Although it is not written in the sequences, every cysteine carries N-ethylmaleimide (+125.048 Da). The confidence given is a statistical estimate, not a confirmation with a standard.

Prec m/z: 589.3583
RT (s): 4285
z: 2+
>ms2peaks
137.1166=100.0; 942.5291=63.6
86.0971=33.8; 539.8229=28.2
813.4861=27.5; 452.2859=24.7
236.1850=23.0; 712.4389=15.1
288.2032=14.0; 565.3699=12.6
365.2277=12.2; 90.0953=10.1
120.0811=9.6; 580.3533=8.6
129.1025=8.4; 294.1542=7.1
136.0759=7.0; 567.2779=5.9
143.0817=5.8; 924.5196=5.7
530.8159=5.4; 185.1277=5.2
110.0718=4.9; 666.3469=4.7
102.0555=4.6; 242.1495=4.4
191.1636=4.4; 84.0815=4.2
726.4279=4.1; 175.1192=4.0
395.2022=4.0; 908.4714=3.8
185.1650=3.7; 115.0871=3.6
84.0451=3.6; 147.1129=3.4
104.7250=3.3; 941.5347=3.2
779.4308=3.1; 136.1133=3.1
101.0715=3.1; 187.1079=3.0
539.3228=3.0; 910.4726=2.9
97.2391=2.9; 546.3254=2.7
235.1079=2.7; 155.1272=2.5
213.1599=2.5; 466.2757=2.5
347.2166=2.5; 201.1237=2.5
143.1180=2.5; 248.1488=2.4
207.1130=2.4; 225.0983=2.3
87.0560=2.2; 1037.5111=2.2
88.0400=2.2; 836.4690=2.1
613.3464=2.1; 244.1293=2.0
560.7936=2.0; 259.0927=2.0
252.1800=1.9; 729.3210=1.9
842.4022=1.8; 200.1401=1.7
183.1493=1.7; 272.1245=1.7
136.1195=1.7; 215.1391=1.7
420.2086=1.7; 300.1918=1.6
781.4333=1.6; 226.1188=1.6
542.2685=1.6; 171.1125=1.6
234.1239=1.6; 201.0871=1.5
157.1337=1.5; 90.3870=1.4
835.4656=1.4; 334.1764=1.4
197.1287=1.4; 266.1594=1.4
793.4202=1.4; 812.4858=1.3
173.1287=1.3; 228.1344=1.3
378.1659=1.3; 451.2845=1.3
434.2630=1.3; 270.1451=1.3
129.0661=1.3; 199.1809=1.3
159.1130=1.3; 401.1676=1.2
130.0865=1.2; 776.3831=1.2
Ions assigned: 185.1277 is y1; 242.1495 is y2; 452.2859 is y4; 565.3699 is y5; 712.4389 is y6; 813.4861 is y7; 942.5291 is y8; 539.8229 is y9++; 236.1850 is b2; 365.2277 is b3; 466.2757 is b4; 613.3464 is b5; 726.4279 is b6; 924.5196 is y8-H2O; 530.8159 is y9-H2O++; 347.2166 is b3-H2O; 580.3533 is precursor-H2O++; 143.1180 is internal IG-CO; 171.1125 is internal IG; 248.1488 is internal K[+8.0142]E-H2O; 266.1594 is internal K[+8.0142]E; 378.1659 is internal ETF; 84.0451 is immonium E-H2O; 86.0971 is immonium L/I; 102.0555 is immonium E; 120.0811 is immonium F
Possible sequences: {"VK[+8.0142]ETFLPIGR[+10.0083]": 0.99}
PTMs: a heavy SILAC label on K2 and a heavy SILAC label on R10 | Species: Drosophila melanogaster

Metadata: The sample originates from Drosophila melanogaster. Experimental condition: strain: S2R+; material: cells; silac mix: Hakai knockdown (heavy) vs lacZ control knockdown (light), forward. Protease used: trypsin. MS instrument: Q Exactive Plus | fragmentation: HCD.